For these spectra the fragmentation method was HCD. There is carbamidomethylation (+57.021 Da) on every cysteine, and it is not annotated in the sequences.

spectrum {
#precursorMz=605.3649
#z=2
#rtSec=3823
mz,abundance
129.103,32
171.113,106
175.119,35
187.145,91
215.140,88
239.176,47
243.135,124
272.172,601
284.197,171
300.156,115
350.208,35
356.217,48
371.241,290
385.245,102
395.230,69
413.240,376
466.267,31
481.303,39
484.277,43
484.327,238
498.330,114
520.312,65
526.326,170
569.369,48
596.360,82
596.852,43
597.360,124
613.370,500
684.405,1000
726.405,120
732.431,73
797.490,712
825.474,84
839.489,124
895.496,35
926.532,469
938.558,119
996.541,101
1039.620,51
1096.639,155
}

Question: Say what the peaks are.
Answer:
175.119	y1
272.172	y2
371.241	y3
484.327	y4
613.370	y5
684.405	y6
797.490	y7
926.532	y8
1039.620	y9
520.312	y9(2+)
1096.639	y10
171.113	b2
284.197	b3
413.240	b4
526.326	b5
597.360	b6
726.405	b7
839.489	b8
938.558	b9
395.230	b4-18
385.245	a4
498.330	a5
569.369	a6
596.360	p-18(2+)
596.852	p-17(2+)
215.140	LE-28 internal
243.135	LE internal
300.156	GLE internal
356.217	LEL internal

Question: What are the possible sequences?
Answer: LGLELAELVPR
Conf.: confident, 99%
Other possibilities: none

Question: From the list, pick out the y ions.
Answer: y1, y2, y3, y4, y5, y6, y7, y8, y9 and y10.

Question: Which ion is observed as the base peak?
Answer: The ion y6 gives the peak at m/z 684.405; it corresponds to the last 6 residues (AELVPR), charge 1+.

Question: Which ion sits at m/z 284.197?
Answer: The peak at m/z 284.197 is assigned to b3, which represents the first 3 residues (LGL), charge 1+.